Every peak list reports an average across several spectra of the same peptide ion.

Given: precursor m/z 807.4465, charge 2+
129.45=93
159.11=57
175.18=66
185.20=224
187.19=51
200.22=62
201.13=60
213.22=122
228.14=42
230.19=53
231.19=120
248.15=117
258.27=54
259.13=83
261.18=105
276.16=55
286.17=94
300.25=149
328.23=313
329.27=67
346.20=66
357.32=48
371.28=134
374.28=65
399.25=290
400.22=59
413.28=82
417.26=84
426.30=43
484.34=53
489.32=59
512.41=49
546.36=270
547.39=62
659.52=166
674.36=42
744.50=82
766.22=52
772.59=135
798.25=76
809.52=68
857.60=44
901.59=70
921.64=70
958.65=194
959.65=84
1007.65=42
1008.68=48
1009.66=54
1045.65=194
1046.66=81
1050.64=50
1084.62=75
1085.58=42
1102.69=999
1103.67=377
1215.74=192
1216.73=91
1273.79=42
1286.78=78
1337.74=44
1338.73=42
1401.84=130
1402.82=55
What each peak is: 175.18 y1 +R; 489.32 y4 +SVQ; 546.36 y5 +G; 659.52 y6 +L; 772.59 y7 +L; 901.59 y8 +E; 958.65 y9 +G; 1045.65 y10 +S; 1102.69 y11 +G; 1215.74 y12 +I; 1286.78 y13 +A; 1401.84 y14 +D; 213.22 b2 +LV; 328.23 b3 +D; 399.25 b4 +A; 512.41 b5 +I; 286.17 y2-17; 1084.62 y11-18; 1050.64 b11-18; 185.20 a2; 300.25 a3; 371.28 a4; 484.34 a5; 400.22 b4 13C; 547.39 y5 13C; 959.65 y9 13C; 1046.66 y10 13C; 1103.67 y11 13C; 1216.73 y12 13C; 1402.82 y14 13C
Top candidate: LVDAIGSGELLGSVQR [99%]
Mods: none; Elemental formula: C69H120N20O24; Calculated monoisotopic mass: 1612.8784 Da; Bond coverage: 12 of 15; Order taken from the database: L1-V2, S13-Q15

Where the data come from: Species of origin: Zea mays. Note that fragmentation was by HCD. Fragment m/z values are accurate only to about 0.5.